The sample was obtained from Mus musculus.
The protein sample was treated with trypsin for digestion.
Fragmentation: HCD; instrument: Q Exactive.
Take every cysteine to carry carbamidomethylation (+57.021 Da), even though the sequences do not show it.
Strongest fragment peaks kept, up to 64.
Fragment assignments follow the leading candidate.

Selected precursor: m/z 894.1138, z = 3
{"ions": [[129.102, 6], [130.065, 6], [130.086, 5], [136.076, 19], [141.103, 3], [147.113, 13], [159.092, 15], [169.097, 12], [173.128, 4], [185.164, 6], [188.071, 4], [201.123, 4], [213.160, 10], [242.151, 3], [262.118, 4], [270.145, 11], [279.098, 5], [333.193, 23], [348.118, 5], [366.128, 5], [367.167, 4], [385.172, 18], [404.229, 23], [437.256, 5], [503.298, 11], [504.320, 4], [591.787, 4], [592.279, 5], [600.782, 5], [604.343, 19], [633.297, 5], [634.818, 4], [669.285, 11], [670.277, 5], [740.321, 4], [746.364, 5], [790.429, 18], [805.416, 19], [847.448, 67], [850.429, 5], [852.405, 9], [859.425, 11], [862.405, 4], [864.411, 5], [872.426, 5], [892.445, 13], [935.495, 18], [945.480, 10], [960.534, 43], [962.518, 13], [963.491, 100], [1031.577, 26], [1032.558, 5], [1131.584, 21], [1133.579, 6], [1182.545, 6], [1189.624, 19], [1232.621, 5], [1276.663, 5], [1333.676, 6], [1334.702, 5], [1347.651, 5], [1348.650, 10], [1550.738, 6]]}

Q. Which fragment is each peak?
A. 147.113 = y1, 333.193 = y2, 404.229 = y3, 503.298 = y4, 604.343 = y5, 790.429 = y6, 847.448 = y7, 960.534 = y8, 1031.577 = y9, 1189.624 = y11, 1276.663 = y12, 1333.676 = y13, 859.425 = y17^2+, 213.160 = b2, 805.416 = b7, 892.445 = b8, 963.491 = b9, 1131.584 = b11, 1232.621 = b12, 1347.651 = b13, 746.364 = b15^2+, 129.102 = y1-H2O, 130.086 = y1-NH3, 850.429 = y17-H2O^2+, 945.480 = b9-H2O, 852.405 = b18-NH3^2+, 185.164 = a2, 935.495 = a9, 141.103 = internal AP-CO, 169.097 = internal AP, 173.128 = internal TV-CO, 201.123 = internal TV, 242.151 = internal ALG, 270.145 = internal PAT, 279.098 = internal YD, 348.118 = internal YDS-H2O, 366.128 = internal YDS, 385.172 = internal PATD, 136.076 = imm(Y), 159.092 = imm(W)

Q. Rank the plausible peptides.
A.
1. VLTGRYDSAPATDGSGTALGWTVAWK (confidence 0.99)

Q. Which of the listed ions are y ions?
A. y1, y2, y3, y4, y5, y6, y7, y8, y9, y11, y12, y13 and y17.

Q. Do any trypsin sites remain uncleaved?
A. Missed after R5; count 1.

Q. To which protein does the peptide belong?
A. Streptavidin (P22629, Streptomyces avidinii), residues 79 to 104.

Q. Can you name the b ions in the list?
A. b2, b7, b8, b9, b11, b12, b13 and b15.